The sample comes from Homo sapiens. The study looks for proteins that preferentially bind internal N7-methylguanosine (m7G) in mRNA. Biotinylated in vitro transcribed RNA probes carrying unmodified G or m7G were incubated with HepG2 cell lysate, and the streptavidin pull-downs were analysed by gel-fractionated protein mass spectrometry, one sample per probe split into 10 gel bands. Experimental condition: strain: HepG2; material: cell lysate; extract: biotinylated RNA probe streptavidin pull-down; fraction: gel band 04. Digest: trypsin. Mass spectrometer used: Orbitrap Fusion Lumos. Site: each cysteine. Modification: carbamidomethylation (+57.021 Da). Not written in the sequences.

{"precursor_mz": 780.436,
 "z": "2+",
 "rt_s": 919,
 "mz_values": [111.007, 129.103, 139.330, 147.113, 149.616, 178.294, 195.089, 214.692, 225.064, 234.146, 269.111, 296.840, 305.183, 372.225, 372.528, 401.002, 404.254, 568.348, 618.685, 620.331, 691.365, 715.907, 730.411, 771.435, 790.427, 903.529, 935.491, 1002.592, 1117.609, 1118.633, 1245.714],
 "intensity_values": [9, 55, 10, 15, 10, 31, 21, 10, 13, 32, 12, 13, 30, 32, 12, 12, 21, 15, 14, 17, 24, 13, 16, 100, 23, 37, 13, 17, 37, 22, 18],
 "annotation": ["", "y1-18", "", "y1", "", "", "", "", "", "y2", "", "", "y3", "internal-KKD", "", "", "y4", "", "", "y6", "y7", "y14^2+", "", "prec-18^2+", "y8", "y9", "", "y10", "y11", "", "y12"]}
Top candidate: EGKKDVLVATDVASK (prob. 0.99)
Mods: none
Monoisotopic mass: 1558.8566 Da
Bond coverage: 12 of 14
Observed mass: 1558.857 Da